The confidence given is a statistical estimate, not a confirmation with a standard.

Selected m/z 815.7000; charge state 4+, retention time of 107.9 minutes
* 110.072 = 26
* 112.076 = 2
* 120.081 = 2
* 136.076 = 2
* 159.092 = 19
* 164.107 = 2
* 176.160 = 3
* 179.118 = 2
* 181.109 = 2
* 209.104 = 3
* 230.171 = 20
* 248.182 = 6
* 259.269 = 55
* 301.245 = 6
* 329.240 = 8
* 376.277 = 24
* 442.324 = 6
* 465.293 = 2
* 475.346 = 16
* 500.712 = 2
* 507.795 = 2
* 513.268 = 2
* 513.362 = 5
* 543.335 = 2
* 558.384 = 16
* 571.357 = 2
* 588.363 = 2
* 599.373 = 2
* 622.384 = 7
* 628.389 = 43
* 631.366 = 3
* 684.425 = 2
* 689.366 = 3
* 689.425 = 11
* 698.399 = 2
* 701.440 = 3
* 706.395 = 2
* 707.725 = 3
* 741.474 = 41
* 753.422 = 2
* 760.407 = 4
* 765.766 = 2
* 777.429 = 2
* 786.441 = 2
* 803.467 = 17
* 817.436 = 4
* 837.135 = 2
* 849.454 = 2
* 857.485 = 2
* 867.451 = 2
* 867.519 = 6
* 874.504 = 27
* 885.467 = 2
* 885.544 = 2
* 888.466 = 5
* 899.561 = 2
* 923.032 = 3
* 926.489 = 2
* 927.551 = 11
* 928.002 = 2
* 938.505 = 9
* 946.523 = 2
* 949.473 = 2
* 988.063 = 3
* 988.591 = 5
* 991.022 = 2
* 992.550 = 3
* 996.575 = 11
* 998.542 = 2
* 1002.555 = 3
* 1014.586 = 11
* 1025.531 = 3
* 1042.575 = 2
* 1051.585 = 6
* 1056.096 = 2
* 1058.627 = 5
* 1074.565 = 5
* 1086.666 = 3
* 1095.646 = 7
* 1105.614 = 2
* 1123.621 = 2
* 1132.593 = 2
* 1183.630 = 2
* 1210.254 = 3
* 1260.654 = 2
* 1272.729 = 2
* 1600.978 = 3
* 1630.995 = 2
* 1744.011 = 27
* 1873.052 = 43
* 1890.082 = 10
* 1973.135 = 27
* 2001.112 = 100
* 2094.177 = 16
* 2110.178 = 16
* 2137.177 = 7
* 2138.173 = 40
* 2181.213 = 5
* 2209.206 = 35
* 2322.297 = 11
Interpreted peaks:
b14	2001.112
b13	1873.052
b4	628.389
b5	741.474
b15	2138.173
b16	2209.206
b12	1744.011
y6-CH4SO	874.504
Imm-H	110.072
y1	376.277
tag ion	230.171
Imm-W	159.092
y5-CH4SO	803.467
y3-CH4SO	558.384
y2	475.346
a15	2110.178
b17	2322.297
b6	927.551
b7-H2O	996.575
y4-CH4SO	689.425
b7	1014.586
y6	938.505
b1	329.240
y3	622.384
b8-H2O	1095.646
b2	442.324
a1	301.245
y7	1051.585
a16	2181.213
b3	513.362
y8-CH4SO	1058.627
int. HA	209.104
b14-NH3(2+)	992.550
int. SK[+229.1629]DE	689.366
int. ASK[+229.1629]D	631.366
a6	899.561
y4	753.422
int. HA-CO	181.109
Rank 1: [+229.1629]-VLADLWSVASK[+229.1629]DEQHAIANMM[+15.9949]VK[+229.1629]
Certainty: very likely, 95%
PTMs: a TMT 6/10/11-plex tag on the N-terminus, a TMT 6/10/11-plex tag on K11, oxidation on M21 and a TMT 6/10/11-plex tag on K23; Monoisotopic mass: 3258.7713 Da; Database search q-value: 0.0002; Protein: Uncharacterized protein YmfJ (ymfJ, O31768); Residues: 55-77; Neutral mass: 3258.771 Da; Residues whose order the peaks leave open: V8-D12, A18-N19

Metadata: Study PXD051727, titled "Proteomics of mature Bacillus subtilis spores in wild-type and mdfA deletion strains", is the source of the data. Taxonomy: Bacillus subtilis PY79. Recorded for this sample: strain: PY79; material: mature spores; extract: high pH reversed-phase peptide fraction; fraction: 7. Proteins were digested with trypsin. Mass spectrometer used: Orbitrap Fusion.